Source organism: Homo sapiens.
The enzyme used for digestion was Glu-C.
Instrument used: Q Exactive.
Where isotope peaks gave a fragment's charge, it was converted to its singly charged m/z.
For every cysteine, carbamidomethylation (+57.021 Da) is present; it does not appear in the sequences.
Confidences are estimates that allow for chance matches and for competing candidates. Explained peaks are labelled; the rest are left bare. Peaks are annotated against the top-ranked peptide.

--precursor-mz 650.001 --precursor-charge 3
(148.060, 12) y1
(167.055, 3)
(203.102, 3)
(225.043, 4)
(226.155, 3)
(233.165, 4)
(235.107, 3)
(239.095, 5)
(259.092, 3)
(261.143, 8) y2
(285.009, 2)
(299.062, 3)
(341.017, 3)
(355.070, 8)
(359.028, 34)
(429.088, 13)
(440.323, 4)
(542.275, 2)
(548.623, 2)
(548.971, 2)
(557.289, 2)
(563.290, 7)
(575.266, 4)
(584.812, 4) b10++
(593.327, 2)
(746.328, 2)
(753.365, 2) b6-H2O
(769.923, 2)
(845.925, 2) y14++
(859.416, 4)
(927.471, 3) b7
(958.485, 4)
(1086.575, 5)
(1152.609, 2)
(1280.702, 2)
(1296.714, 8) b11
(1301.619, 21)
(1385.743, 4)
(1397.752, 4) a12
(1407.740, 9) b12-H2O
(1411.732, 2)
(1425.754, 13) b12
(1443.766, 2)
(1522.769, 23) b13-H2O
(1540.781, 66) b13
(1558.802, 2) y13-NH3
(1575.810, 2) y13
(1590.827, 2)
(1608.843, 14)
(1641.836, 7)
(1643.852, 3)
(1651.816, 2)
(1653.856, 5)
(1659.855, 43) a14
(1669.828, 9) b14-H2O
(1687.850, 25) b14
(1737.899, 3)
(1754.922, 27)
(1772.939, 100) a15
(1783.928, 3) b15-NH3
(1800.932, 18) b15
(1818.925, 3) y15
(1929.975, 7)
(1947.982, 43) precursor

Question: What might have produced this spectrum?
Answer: EKDRQNRLGAKEDFLE
How sure: 99%
Alternative assignments: n/a